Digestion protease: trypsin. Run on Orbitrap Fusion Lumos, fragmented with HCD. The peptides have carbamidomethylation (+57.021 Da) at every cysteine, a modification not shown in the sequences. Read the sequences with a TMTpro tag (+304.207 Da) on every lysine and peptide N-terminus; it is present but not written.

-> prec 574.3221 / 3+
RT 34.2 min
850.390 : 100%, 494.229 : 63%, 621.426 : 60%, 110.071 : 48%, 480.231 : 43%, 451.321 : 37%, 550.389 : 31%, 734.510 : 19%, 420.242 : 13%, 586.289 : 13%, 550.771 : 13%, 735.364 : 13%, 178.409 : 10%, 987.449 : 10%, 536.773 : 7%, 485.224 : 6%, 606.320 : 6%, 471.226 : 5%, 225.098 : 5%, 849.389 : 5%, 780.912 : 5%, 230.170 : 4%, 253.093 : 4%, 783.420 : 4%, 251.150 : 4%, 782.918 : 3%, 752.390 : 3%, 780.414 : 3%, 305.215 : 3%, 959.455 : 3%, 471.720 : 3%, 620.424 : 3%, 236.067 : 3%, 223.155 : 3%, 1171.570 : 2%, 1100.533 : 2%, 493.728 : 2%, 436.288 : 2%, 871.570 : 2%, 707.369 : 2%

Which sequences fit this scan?
DWEDHLAVK
Assignment confidence: confident

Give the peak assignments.
b4 at 850.390 | b5^2+ at 494.229 | y3 at 621.426 | immonium H at 110.071 | y1 at 451.321 | y2 at 550.389 | y4 at 734.510 | b1 at 420.242 | b7^2+ at 586.289 | b6^2+ at 550.771 | b3 at 735.364 | b5 at 987.449 | b5-H2O^2+ at 485.224 | b2 at 606.320 | internal DH-CO at 225.098 | internal DH at 253.093 | internal HL at 251.150 | tag ion at 305.215 | a5 at 959.455 | internal HL-CO at 223.155 | b7 at 1171.570 | b6 at 1100.533 | y5^2+ at 436.288 | y5 at 871.570 | a3 at 707.369